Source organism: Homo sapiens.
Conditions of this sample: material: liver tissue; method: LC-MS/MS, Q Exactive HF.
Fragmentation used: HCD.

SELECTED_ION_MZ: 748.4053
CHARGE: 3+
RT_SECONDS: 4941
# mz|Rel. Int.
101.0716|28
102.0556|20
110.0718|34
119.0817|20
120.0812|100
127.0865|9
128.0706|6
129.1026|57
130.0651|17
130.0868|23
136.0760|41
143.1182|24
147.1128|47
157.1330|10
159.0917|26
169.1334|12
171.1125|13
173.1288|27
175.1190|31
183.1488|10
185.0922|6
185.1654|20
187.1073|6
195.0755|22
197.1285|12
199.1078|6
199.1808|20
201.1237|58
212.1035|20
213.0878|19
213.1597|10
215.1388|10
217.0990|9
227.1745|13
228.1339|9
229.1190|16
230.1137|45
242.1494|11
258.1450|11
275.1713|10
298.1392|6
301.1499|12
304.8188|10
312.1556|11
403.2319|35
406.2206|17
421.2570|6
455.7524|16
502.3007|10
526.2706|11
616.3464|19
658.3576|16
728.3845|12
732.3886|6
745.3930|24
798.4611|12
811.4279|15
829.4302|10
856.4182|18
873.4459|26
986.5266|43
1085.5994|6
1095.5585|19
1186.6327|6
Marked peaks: y1 (147.1128) | y2 (275.1713) | y4 (403.2319) | y5 (502.3007) | y6 (616.3464) | y7 (745.3930) | y8 (873.4459) | y9 (986.5266) | y10 (1085.5994) | y11 (1186.6327) | y12^2+ (658.3576) | b2 (230.1137) | b3 (301.1499) | b8 (728.3845) | b9 (829.4302) | y1-H2O (129.1026) | y1-NH3 (130.0868) | y2-NH3 (258.1450) | y8-NH3 (856.4182) | b2-H2O (212.1035) | b2-NH3 (213.0878) | b9-H2O (811.4279) | int(VGA) (228.1339) | Q immonium (101.0716) | E immonium (102.0556)
Putative IDs:
#1 TQAGASVITVETVIQENVGAQK	90%
Formula: C95H163N27O35; Explained intensity: 43%; Protein match: Band 4.1-like protein 2 (EPB41L2, O43491); Species: Homo sapiens; Measured neutral mass: 2242.194 Da; Stretches of unproven order: T1-Q2, G4-I8, G19-A20